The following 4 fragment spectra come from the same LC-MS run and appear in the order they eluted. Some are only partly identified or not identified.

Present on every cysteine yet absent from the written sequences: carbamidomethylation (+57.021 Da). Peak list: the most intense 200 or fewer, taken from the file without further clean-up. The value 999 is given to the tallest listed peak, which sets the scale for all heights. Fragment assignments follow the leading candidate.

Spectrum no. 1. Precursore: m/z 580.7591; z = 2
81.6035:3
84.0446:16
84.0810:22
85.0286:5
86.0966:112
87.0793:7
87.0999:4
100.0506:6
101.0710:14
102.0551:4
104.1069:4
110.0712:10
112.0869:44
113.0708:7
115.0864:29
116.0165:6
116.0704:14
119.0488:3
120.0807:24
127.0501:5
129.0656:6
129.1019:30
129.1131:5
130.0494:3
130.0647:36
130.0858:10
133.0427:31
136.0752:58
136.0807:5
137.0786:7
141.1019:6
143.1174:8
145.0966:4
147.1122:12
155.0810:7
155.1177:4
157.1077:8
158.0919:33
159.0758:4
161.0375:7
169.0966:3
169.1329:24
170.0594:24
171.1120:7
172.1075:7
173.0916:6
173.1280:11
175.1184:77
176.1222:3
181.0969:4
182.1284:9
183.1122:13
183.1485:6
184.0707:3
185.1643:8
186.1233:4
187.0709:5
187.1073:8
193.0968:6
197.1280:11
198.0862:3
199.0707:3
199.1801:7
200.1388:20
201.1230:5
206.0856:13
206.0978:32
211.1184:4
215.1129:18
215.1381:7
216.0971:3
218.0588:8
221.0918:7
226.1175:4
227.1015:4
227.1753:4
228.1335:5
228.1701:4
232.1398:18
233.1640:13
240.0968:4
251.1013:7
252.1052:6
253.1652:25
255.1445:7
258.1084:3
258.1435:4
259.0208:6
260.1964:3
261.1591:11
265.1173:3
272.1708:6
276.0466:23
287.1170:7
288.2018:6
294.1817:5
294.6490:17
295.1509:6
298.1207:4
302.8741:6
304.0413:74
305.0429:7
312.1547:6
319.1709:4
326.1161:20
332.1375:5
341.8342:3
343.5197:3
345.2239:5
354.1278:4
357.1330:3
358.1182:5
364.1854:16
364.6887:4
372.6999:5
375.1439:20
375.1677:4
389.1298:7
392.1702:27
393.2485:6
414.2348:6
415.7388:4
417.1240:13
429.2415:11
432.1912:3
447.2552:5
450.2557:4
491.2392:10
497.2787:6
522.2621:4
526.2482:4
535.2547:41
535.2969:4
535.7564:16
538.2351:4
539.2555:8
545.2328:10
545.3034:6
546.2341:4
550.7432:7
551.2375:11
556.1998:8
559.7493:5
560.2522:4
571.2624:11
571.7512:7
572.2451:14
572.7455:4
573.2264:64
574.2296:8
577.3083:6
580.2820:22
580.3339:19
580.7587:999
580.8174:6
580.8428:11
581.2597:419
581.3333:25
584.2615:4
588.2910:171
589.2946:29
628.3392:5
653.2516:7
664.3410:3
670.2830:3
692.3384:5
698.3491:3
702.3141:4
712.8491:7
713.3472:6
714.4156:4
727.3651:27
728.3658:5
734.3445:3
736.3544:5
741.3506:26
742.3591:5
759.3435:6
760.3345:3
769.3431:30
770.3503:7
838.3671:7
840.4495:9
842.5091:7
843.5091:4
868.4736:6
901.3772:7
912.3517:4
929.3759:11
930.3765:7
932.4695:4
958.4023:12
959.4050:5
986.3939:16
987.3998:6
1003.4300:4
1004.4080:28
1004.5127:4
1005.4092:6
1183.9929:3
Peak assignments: 84.0446 [imm E-H2O], 102.0551 [imm E], 110.0712 [imm H], 112.0869 [imm R-NH3], 129.1131 [a(1)], 133.0427 [imm C(cam)], 157.1077 [y(1)-H2O], 158.0919 [y(1)-NH3], 175.1184 [y(1)], 176.1222 [y(1) isotope], 215.1129 [y(2)-NH3], 232.1398 [y(2)], 375.1439 [y(3)-NH3], 392.1702 [y(3)], 491.2392 [y(4)], 571.7512 [parent-H2O++], 572.2451 [parent-NH3++], 572.7455 [parent-NH3++ isotope], 580.7587 [parent++], 581.2597 [parent++ isotope], 653.2516 [b(5)-NH3], 670.2830 [b(5)], 741.3506 [a(6)], 742.3591 [a(6) isotope], 769.3431 [b(6)], 770.3503 [b(6) isotope], 901.3772 [a(7)], 912.3517 [b(7)-NH3], 929.3759 [b(7)], 930.3765 [b(7) isotope], 958.4023 [a(8)], 959.4050 [a(8) isotope], 986.3939 [b(8)], 987.3998 [b(8) isotope], 1004.4080 [y(8)], 1005.4092 [y(8) isotope]
Peptide call: RCHESVCGR [55%]

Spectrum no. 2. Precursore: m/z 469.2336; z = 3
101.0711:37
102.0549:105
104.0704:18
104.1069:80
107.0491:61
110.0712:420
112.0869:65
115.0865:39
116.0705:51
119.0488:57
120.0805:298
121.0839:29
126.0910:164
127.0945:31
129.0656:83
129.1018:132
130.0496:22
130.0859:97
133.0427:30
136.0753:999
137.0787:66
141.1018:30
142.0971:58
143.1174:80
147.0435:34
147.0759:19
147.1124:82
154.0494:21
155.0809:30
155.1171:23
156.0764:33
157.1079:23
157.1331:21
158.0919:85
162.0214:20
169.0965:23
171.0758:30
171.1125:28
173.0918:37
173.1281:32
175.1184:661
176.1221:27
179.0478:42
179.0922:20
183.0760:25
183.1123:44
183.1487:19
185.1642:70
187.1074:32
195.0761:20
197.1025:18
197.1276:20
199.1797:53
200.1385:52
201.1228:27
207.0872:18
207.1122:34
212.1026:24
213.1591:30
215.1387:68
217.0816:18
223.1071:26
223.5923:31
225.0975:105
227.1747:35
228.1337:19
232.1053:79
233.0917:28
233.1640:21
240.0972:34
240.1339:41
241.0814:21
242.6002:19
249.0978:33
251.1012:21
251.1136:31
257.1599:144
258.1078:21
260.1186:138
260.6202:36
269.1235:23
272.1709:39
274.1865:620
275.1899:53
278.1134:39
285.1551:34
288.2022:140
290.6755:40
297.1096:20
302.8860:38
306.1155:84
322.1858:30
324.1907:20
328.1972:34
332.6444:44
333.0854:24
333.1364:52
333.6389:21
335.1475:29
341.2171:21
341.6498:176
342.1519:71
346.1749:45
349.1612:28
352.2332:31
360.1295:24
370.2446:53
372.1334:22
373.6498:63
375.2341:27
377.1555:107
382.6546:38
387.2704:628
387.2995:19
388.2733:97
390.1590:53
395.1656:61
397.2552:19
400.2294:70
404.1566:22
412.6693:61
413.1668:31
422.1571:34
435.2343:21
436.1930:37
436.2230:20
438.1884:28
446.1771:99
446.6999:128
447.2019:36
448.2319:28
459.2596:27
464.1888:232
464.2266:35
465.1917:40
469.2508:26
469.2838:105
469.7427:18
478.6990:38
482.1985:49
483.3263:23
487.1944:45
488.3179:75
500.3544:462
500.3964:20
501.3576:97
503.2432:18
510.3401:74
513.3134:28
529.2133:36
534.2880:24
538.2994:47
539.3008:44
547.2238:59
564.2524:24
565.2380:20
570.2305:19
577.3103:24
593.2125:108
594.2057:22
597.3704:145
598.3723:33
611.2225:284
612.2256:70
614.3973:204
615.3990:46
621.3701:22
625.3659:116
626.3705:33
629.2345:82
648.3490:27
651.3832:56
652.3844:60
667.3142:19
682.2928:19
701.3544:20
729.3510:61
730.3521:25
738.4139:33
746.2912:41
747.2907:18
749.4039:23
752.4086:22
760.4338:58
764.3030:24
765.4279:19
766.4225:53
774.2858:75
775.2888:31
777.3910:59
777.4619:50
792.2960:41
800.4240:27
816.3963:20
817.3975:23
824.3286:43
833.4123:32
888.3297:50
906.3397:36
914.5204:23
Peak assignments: 101.0711 [imm Q], 102.0549 [a(1)], 110.0712 [imm H], 112.0869 [imm R-NH3], 136.0753 [imm Y], 137.0787 [imm Y isotope], 157.1079 [y(1)-H2O], 158.0919 [y(1)-NH3], 175.1184 [y(1)], 176.1221 [y(1) isotope], 185.1642 [int(LV-CO)], 197.1025 [int(HS-CO)], 199.1797 [int(LL-CO)], 200.1385 [int(NL-CO)], 207.0872 [int(HS-H2O)], 213.1591 [int(LV)], 225.0975 [int(HS)], 227.1747 [int(LL)], 228.1337 [int(NL)], 233.0917 [b(4)-NH3++], 240.0972 [b(2)-H2O], 241.0814 [b(2)-NH3], 257.1599 [y(2)-NH3], 258.1078 [b(2)], 274.1865 [y(2)], 275.1899 [y(2) isotope], 278.1134 [int(YN)], 306.1155 [b(5)-H2O++], 341.2171 [int(NLL)], 370.2446 [y(3)-NH3], 372.1334 [int(HSM[+15.9949])], 377.1555 [b(3)-H2O], 387.2704 [y(3)], 388.2733 [y(3) isotope], 395.1656 [b(3)], 464.1888 [b(4)-H2O], 465.1917 [b(4)-H2O isotope], 482.1985 [b(4)], 483.3263 [y(4)-NH3], 500.3544 [y(4)], 501.3576 [y(4) isotope], 565.2380 [b(5)-CH4SO], 597.3704 [y(5)-NH3], 598.3723 [y(5)-NH3 isotope], 611.2225 [b(5)-H2O], 612.2256 [b(5)-H2O isotope], 614.3973 [y(5)], 615.3990 [y(5) isotope], 629.2345 [b(5)], 760.4338 [y(6)-NH3], 764.3030 [a(6)], 774.2858 [b(6)-H2O], 775.2888 [b(6)-H2O isotope], 777.4619 [y(6)], 792.2960 [b(6)], 888.3297 [b(7)-H2O], 906.3397 [b(7)]
Peptide call: EQHSM[+15.9949]YNLLVR [99%]

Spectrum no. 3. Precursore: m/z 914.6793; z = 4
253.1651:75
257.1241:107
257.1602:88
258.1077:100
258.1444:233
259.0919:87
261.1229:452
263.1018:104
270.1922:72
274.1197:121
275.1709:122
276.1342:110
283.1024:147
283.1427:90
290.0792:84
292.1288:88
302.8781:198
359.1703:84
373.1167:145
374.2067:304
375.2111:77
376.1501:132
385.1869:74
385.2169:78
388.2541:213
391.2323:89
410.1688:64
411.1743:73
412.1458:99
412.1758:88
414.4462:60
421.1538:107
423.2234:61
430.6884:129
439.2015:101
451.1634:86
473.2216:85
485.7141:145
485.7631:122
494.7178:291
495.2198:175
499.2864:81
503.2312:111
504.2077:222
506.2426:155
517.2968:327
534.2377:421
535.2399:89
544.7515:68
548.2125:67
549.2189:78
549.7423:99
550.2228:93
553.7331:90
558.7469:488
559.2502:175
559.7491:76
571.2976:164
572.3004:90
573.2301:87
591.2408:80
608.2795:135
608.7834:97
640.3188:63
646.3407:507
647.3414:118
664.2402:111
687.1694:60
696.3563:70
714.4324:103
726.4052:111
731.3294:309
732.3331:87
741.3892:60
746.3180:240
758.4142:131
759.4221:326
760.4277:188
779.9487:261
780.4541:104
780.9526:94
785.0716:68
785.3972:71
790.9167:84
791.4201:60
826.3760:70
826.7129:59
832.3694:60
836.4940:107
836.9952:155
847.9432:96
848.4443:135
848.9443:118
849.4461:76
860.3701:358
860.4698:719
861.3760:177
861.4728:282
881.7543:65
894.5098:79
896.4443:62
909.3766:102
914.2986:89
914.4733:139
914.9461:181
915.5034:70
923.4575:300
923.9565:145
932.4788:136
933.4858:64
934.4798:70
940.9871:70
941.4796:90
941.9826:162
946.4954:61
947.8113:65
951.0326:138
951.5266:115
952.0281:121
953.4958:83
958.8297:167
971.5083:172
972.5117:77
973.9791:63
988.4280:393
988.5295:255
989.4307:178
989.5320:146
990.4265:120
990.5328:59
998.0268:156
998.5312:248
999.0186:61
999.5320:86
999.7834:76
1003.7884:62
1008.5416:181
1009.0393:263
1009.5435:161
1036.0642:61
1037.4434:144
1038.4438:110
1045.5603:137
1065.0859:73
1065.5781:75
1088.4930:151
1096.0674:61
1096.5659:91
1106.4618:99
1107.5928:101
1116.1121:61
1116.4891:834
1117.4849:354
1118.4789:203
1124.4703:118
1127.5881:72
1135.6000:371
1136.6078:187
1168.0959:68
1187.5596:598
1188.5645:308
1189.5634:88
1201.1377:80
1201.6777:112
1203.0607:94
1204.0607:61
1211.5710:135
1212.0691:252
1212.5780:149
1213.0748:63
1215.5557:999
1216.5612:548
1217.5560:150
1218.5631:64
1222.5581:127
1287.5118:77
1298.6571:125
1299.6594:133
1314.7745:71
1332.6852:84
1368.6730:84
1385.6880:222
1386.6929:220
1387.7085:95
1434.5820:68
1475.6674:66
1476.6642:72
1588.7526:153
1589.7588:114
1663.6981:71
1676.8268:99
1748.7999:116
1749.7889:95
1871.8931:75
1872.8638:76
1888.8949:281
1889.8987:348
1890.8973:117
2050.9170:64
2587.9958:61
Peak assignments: none
Peptide call: unknown

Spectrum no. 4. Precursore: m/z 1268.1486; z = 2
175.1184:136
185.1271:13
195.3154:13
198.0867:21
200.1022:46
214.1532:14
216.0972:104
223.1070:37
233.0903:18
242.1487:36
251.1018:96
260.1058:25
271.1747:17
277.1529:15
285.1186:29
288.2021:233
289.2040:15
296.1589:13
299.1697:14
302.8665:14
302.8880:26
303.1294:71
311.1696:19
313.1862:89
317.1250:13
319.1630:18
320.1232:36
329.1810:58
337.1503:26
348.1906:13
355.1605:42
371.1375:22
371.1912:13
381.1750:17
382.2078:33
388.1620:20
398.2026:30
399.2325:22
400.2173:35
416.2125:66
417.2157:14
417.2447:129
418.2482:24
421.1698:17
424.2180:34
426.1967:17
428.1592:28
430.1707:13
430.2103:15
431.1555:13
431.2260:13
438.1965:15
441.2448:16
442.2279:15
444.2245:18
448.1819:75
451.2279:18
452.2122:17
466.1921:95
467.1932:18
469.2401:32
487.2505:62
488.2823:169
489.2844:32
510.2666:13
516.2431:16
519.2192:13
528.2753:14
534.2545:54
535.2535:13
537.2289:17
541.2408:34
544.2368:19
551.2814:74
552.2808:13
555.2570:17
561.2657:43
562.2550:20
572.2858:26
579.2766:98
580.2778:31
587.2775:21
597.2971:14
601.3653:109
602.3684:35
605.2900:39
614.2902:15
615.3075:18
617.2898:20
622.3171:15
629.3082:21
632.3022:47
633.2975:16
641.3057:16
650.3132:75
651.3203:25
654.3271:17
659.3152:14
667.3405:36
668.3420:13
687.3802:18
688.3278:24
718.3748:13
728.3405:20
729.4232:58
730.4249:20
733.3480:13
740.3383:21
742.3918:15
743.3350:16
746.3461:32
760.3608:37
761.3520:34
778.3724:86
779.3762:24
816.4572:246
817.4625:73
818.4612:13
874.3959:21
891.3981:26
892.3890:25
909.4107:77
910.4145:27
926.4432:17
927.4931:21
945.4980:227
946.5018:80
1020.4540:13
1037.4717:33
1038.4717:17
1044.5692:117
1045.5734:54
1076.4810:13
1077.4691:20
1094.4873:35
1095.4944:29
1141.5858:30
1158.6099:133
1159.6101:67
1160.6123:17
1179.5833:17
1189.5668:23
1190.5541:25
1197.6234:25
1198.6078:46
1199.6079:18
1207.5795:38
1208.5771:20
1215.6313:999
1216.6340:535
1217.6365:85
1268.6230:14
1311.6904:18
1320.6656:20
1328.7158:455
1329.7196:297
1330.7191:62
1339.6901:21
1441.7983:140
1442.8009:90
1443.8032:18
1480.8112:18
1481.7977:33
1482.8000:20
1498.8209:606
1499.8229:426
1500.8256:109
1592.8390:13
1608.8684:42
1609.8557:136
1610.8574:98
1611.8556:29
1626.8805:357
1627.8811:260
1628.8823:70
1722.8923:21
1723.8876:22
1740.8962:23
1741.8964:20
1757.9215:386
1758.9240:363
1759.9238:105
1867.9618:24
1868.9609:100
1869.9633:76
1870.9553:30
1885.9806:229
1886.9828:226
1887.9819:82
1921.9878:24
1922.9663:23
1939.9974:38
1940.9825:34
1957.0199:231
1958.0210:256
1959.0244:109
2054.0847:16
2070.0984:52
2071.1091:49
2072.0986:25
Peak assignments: 175.1184 [y(1)], 185.1271 [int(LA)], 198.0867 [int(SQ-H2O)], 200.1022 [int(AQ)], 214.1532 [int(QL-CO)], 216.0972 [int(SQ)], 223.1070 [a(2)], 233.0903 [b(2)-H2O], 242.1487 [int(QL)], 251.1018 [b(2)], 260.1058 [int(QM)], 271.1747 [y(2)-NH3], 285.1186 [int(SSQ-H2O)], 288.2021 [y(2)], 289.2040 [y(2) isotope], 299.1697 [int(QGL)], 303.1294 [int(SSQ)], 311.1696 [int(SQL-H2O)], 313.1862 [int(QLA)], 317.1250 [int(MQG)], 320.1232 [b(3)-H2O], 329.1810 [int(SQL)], 388.1620 [int(QMQ)], 399.2325 [y(3)-H2O], 400.2173 [y(3)-NH3], 416.2125 [int(SSQL)], 417.2157 [int(SSQL) isotope], 417.2447 [y(3)], 418.2482 [y(3) isotope], 430.2103 [int(MQGL)], 438.1965 [a(4)], 441.2448 [int(QLAQ)], 442.2279 [int(QLAE)], 444.2245 [int(LAQM)], 448.1819 [b(4)-H2O], 466.1921 [b(4)], 467.1932 [b(4) isotope], 488.2823 [y(4)], 489.2844 [y(4) isotope], 551.2814 [a(5)], 552.2808 [a(5) isotope], 561.2657 [b(5)-H2O], 562.2550 [b(5)-NH3], 579.2766 [b(5)], 580.2778 [b(5) isotope], 601.3653 [y(5)], 602.3684 [y(5) isotope], 622.3171 [a(6)], 632.3022 [b(6)-H2O], 650.3132 [b(6)], 651.3203 [b(6) isotope], 729.4232 [y(6)], 730.4249 [y(6) isotope], 760.3608 [b(7)-H2O], 761.3520 [b(7)-NH3], 778.3724 [b(7)], 779.3762 [b(7) isotope], 816.4572 [y(7)], 817.4625 [y(7) isotope], 818.4612 [y(7) 2nd isotope], 891.3981 [b(8)-H2O], 892.3890 [b(8)-NH3], 909.4107 [b(8)], 910.4145 [b(8) isotope], 927.4931 [y(8)-H2O], 945.4980 [y(8)], 946.5018 [y(8) isotope], 1037.4717 [b(9)], 1038.4717 [b(9) isotope], 1044.5692 [y(9)], 1045.5734 [y(9) isotope], 1076.4810 [b(10)-H2O], 1077.4691 [b(10)-NH3], 1094.4873 [b(10)], 1095.4944 [b(10) isotope], 1141.5858 [y(10)-NH3], 1158.6099 [y(10)], 1159.6101 [y(10) isotope], 1160.6123 [y(10) 2nd isotope], 1179.5833 [a(11)], 1189.5668 [b(11)-H2O], 1190.5541 [b(11)-NH3], 1197.6234 [y(11)-H2O], 1198.6078 [y(11)-NH3], 1199.6079 [y(11)-NH3 isotope], 1207.5795 [b(11)], 1208.5771 [b(11) isotope], 1215.6313 [y(11)], 1216.6340 [y(11) isotope], 1217.6365 [y(11) 2nd isotope], 1311.6904 [y(12)-NH3], 1320.6656 [b(12)], 1328.7158 [y(12)], 1329.7196 [y(12) isotope], 1330.7191 [y(12) 2nd isotope], 1441.7983 [y(13)], 1442.8009 [y(13) isotope], 1443.8032 [y(13) 2nd isotope], 1480.8112 [y(14)-H2O], 1481.7977 [y(14)-NH3], 1482.8000 [y(14)-NH3 isotope], 1498.8209 [y(14)], 1499.8229 [y(14) isotope], 1500.8256 [y(14) 2nd isotope], 1608.8684 [y(15)-H2O], 1609.8557 [y(15)-NH3], 1610.8574 [y(15)-NH3 isotope], 1611.8556 [y(15)-NH3 2nd isotope], 1626.8805 [y(15)], 1627.8811 [y(15) isotope], 1628.8823 [y(15) 2nd isotope], 1740.8962 [y(16)-NH3], 1741.8964 [y(16)-NH3 isotope], 1757.9215 [y(16)], 1758.9240 [y(16) isotope], 1759.9238 [y(16) 2nd isotope], 1867.9618 [y(17)-H2O], 1868.9609 [y(17)-NH3], 1869.9633 [y(17)-NH3 isotope], 1870.9553 [y(17)-NH3 2nd isotope], 1885.9806 [y(17)], 1886.9828 [y(17) isotope], 1887.9819 [y(17) 2nd isotope], 1939.9974 [y(18)-NH3], 1957.0199 [y(18)], 1958.0210 [y(18) isotope], 1959.0244 [y(18) 2nd isotope], 2070.0984 [y(19)], 2071.1091 [y(19) isotope], 2072.0986 [y(19) 2nd isotope]
Peptide call: YSSQLAQMQGLIGNVESQLAEIR [99%]

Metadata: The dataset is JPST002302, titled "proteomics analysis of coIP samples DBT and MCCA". The biological material was derived from Mus musculus. The proteins had been digested by trypsin. MS/MS on Q Exactive, fragmentation by HCD.